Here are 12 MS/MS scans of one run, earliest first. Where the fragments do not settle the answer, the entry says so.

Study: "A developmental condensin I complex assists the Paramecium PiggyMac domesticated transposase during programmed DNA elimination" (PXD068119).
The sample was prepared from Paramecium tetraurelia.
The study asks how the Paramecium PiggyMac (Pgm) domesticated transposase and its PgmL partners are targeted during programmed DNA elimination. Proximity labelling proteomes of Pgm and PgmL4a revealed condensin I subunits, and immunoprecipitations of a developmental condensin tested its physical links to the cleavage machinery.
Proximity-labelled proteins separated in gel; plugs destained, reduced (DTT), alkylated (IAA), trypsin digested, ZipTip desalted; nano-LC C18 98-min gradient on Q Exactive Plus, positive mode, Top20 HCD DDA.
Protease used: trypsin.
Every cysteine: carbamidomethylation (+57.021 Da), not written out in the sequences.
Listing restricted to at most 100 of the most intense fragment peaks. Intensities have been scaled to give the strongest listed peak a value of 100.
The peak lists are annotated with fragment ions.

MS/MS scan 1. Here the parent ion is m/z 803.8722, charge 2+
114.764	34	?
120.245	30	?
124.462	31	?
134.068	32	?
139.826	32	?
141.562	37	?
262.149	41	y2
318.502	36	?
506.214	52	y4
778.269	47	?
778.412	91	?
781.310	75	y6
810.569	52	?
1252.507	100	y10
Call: IIQDDQIM[Oxidation]QEDSR (0.90)
Mass error: -0.4 ppm

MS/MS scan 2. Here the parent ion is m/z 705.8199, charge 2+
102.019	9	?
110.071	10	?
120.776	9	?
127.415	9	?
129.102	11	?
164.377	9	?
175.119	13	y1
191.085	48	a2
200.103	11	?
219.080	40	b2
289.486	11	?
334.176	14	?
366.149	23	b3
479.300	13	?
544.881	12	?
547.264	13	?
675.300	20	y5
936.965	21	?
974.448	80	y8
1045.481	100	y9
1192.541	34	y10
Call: M[Oxidation]AFAGLENEQER (0.90)
Mass error: +0.5 ppm

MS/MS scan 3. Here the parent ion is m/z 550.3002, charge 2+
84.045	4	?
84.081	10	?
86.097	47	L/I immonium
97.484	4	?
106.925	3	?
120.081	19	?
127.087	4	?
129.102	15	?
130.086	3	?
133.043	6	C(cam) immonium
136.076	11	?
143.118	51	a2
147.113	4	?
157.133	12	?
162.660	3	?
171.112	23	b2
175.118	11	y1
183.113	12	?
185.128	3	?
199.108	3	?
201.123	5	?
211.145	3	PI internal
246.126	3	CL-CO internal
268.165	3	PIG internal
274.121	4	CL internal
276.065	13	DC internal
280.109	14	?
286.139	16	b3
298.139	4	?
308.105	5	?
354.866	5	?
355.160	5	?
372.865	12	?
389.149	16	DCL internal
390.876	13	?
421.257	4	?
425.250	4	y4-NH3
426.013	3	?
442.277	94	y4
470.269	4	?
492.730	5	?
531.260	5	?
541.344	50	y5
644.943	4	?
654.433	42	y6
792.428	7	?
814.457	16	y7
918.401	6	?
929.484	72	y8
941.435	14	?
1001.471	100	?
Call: AVDCLVPIGR (0.99)
Mass error: +0.3 ppm

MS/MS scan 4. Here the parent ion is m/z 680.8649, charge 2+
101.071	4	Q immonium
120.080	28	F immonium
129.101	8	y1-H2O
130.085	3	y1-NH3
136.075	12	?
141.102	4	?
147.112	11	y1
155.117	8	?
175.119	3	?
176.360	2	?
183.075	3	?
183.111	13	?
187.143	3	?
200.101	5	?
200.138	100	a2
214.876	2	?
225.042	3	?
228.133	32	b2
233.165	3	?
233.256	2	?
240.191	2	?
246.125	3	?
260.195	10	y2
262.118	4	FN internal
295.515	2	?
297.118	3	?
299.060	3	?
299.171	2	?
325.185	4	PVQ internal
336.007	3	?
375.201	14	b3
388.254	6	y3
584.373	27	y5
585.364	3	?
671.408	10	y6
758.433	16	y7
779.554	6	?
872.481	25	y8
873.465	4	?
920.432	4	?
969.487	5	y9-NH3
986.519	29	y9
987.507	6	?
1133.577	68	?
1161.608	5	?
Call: NIFNNSSPVQLK (0.99)
Mass error: +0.4 ppm

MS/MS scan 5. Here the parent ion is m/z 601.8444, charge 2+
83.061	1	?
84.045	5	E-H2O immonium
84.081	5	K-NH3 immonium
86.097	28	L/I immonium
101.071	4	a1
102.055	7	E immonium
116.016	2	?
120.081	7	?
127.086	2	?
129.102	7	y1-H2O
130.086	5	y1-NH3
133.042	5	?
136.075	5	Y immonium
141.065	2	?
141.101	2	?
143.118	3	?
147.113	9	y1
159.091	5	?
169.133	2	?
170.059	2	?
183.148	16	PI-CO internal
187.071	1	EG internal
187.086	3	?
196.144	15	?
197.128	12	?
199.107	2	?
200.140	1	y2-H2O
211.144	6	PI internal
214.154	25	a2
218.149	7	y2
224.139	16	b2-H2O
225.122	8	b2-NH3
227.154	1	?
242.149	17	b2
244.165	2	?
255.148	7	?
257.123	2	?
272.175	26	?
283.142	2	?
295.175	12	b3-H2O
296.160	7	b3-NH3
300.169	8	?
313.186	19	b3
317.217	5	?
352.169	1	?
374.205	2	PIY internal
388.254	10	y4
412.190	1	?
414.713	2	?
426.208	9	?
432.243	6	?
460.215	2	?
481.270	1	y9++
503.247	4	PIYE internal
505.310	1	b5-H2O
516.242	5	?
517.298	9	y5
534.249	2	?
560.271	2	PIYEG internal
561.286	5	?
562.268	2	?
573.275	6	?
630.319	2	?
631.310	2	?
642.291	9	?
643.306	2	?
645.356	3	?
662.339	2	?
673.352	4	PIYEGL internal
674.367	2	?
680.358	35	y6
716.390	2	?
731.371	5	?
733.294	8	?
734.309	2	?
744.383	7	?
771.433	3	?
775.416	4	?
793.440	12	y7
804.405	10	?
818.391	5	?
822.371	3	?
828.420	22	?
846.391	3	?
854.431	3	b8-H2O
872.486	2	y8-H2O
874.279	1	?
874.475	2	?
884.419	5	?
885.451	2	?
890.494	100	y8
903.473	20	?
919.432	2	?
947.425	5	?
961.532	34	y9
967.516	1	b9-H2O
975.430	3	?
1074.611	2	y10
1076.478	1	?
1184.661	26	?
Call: QLAPIYEGLAK (0.99)
Mass error: +3.0 ppm

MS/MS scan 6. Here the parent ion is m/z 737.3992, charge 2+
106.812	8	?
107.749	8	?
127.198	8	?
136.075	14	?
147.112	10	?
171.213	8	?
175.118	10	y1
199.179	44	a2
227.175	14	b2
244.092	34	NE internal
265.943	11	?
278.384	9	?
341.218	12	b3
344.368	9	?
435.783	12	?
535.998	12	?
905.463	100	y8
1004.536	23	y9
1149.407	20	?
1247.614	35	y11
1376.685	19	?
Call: LINEVSDSLSLQR (0.90)
Mass error: +0.3 ppm

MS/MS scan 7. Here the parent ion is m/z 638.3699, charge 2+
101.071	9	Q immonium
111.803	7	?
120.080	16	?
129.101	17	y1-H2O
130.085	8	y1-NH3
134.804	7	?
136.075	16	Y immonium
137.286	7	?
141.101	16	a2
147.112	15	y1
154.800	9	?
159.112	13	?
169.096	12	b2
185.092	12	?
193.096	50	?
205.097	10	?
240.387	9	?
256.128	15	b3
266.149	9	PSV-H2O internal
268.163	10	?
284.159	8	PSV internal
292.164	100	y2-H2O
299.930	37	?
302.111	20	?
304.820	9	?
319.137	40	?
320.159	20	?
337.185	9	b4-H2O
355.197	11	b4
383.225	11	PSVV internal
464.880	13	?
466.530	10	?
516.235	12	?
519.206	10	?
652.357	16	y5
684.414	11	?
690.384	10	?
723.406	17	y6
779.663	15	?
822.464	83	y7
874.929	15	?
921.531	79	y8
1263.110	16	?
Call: APSVVVALQTYK (0.99)
Mass error: +1.4 ppm

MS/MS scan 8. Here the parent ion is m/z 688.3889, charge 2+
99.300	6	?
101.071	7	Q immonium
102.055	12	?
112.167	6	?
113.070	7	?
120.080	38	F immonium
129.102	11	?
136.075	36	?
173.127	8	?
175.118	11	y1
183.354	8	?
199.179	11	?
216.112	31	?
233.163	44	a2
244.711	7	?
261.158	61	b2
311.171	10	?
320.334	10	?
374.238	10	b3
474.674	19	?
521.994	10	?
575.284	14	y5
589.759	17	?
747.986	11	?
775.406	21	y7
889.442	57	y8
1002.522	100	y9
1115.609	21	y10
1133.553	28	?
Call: FLILNTVGNTQR (0.99)
Mass error: +0.9 ppm

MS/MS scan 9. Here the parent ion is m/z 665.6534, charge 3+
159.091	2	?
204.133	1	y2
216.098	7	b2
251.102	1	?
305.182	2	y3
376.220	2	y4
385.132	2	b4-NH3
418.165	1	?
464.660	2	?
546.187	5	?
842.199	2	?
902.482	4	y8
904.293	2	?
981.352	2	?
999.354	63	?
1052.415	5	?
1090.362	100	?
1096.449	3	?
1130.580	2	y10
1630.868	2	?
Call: TNADYATQDLFEHLATGK (0.90)
Mass error: +0.1 ppm

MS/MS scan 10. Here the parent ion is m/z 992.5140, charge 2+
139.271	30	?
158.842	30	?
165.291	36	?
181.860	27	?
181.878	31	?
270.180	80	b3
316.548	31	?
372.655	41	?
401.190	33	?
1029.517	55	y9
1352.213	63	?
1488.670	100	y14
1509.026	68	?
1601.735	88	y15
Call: GIVLLGGSEENPDESNILK (0.60)

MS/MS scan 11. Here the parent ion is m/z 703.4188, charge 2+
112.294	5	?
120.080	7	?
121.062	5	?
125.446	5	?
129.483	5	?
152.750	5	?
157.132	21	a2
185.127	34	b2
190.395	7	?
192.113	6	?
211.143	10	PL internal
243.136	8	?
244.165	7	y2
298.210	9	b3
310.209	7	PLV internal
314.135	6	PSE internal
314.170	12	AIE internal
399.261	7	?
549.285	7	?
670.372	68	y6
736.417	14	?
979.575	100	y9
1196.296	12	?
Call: IAIEPLVPSELPK (0.90)
Mass error: +0.2 ppm

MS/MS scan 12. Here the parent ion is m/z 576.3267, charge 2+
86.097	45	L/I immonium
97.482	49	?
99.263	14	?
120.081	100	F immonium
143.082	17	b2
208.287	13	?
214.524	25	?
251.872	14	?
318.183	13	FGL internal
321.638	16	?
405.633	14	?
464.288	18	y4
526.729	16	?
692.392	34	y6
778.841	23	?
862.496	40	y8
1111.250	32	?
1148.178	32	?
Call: AAFGLVELGFK (0.90)
Mass error: +0.2 ppm